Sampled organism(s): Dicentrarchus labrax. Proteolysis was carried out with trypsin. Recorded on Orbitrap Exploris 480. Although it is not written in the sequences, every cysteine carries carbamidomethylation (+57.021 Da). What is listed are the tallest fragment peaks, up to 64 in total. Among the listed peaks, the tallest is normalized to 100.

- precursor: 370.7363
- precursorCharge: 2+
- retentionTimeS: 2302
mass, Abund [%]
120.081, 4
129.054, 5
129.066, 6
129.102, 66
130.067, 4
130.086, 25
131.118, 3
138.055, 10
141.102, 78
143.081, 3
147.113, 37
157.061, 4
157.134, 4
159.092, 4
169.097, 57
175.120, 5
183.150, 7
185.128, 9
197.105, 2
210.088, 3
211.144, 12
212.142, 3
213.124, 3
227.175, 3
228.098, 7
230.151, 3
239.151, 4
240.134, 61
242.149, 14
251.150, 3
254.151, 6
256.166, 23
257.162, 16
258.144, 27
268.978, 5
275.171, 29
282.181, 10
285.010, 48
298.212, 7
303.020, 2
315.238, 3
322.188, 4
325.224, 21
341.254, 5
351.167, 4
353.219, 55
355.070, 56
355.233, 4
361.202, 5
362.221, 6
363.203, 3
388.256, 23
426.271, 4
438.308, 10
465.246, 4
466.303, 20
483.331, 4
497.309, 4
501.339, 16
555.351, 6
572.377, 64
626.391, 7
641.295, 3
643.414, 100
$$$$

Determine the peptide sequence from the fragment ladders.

The precursor has m/z 370.7363 and charge 2+, which gives a neutral mass of 739.458 Da.

Stepping through the y ions from the C-terminus, beginning from water plus a proton (19.018):
y1 147.113: +128.095 = K
y2 275.171: +128.058 = Q
y3 388.256: +113.085 = L/I
y4 501.339: +113.083 = L/I
y5 572.377: +71.038 = A
y6 643.414: +71.037 = A
The gap from the last y ion to the whole peptide (MH+) is 97.05, which corresponds to P

For the b series, read from the N-terminus and start from a proton (1.007):
b2 169.097: +168.090 = a gap consistent with A + P
b3 240.134: +71.037 = A
b4 353.219: +113.085 = L/I
b5 466.303: +113.084 = L/I
From the final b ion to the full peptide (MH+, water subtracted): 256.15 = a gap consistent with K + Q

The sequence assigned to this spectrum is PAALLQK, and its computed mass is 739.459 Da. The ladders do not distinguish L from I.

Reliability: very strong
Peak labels: y6 (643.41), a2 (141.10), y1-H2O (129.10), y5 (572.38), b3 (240.13), b2 (169.10), b4 (353.22), y1 (147.11), y2 (275.17), y2-NH3 (258.14), y1-NH3 (130.09), y3 (388.26), int. AAL (256.17), a4 (325.22), b5 (466.30), y2-H2O (257.16), y4 (501.34), int. LQ (242.15), a5 (438.31), int. AL (185.13), y6-NH3 (626.39), int. ALL (298.21), y5-NH3 (555.35), parent-NH3²⁺ (362.22), y4-H2O (483.33), int. AL-CO (157.13), int. ALLQ (426.27), int. LLQ (355.23), int. LL (227.18), int. AA (143.08), a3 (212.14)